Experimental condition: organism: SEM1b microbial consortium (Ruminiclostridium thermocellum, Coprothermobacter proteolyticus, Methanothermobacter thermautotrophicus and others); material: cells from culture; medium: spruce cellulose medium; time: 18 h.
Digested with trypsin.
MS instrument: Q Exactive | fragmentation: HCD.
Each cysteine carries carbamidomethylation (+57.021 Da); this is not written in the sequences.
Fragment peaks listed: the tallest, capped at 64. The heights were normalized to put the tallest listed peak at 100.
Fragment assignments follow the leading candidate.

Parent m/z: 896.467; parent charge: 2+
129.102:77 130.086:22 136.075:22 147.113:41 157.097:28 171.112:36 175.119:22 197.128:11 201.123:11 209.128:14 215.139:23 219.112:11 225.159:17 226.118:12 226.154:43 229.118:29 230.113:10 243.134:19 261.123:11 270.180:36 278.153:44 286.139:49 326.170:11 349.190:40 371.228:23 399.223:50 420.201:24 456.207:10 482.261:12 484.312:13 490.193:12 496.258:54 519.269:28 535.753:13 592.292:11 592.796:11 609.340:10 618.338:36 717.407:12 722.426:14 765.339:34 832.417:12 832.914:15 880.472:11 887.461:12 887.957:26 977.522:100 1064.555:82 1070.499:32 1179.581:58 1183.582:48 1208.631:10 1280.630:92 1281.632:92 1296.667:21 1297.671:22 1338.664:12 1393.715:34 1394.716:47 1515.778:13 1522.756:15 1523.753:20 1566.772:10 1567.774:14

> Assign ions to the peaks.
129.102 (y1-H2O), 496.258 (y4), 1183.582 (b10), 278.153 (y2), 226.154 (b2), 147.113 (y1), 349.190 (y3), 1070.499 (b9), 887.957 (prec-NH3^2), 130.086 (y1-NH3), 1297.671 (b11 isotope), 1296.667 (b11), 832.914 (y14^2 isotope), 209.128 (b2-NH3), 722.426 (y6), 1567.774 (y13 isotope), 535.753 (b9^2), 887.461 (prec-H2O^2), 832.417 (y14^2), 592.796 (b10^2 isotope), 592.292 (b10^2), 261.123 (y2-NH3), 609.340 (y5), 1208.631 (y10), 456.207 (int PTQE), 1566.772 (y13)

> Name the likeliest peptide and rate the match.
#1 KPTQEELEDLIFAMK: 99%
Probably mixed in: IGVELTDSPYVVVNMR, charge 2, m/z 896.47; its peaks: 171.112 (b2), 175.119 (y1), 270.180 (b3), 399.223 (b4), 420.201 (y3), 519.269 (y4), 618.338 (y5), 717.407 (y6), 880.472 (y7), 977.522 (y8), 1064.555 (y9), 1179.581 (y10), 1280.630 (y11), 1393.715 (y12), 1522.756 (y13)